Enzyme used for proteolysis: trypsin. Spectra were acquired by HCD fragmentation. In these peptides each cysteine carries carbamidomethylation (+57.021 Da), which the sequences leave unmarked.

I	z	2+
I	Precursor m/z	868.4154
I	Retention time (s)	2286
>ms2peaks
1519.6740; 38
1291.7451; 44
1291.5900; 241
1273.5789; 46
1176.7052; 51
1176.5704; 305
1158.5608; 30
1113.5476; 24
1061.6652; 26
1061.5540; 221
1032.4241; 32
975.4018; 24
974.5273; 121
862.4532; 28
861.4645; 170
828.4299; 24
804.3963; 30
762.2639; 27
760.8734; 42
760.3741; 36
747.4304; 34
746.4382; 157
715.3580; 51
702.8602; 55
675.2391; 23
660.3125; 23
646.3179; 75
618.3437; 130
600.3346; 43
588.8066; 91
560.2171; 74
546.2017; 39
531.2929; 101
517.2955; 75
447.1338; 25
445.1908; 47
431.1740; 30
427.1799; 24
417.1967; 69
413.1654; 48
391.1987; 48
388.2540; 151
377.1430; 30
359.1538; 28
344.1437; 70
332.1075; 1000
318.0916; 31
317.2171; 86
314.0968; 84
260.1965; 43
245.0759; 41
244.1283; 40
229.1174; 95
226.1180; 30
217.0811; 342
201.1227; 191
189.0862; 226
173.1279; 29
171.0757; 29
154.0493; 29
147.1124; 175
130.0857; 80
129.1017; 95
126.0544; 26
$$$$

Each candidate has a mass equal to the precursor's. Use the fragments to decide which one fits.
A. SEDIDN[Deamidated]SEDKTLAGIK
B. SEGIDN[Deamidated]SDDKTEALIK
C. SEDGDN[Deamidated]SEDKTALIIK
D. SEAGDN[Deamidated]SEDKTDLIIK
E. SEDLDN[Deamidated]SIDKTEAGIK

Candidate E. Count of matched b and y ions: 15 for A, 4 for B, 6 for C, 4 for D and 18 for E.

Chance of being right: 99%
Peaks accounted for: 332.1075 b3 | 217.0811 b2 | 189.0862 a2 | 201.1227 int. SI | 147.1124 y1 | 861.4645 y8 | 746.4382 y7 | 388.2540 y4 | 618.3437 y6 | 531.2929 y10^2 | 129.1017 y1-H2O | 229.1174 int. DL | 588.8066 y11^2 | 317.2171 y3 | 314.0968 b3-H2O | 130.0857 y1-NH3 | 646.3179 y12^2 | 517.2955 y5 | 560.2171 b5 | 344.1437 int. DLD | 417.1967 a4 | 702.8602 y13^2 | 445.1908 b4 | 260.1965 y2 | 600.3346 y6-H2O | 760.8734 y14^2 13C | 245.0759 int. ED | 244.1283 int. DK | 760.3741 y14^2 | 318.0916 int. DN[Deamidated]S | 431.1740 int. LDN[Deamidated]S | 173.1279 int. SI-CO | 359.1538 int. TEAG | 427.1799 b4-H2O | 675.2391 b6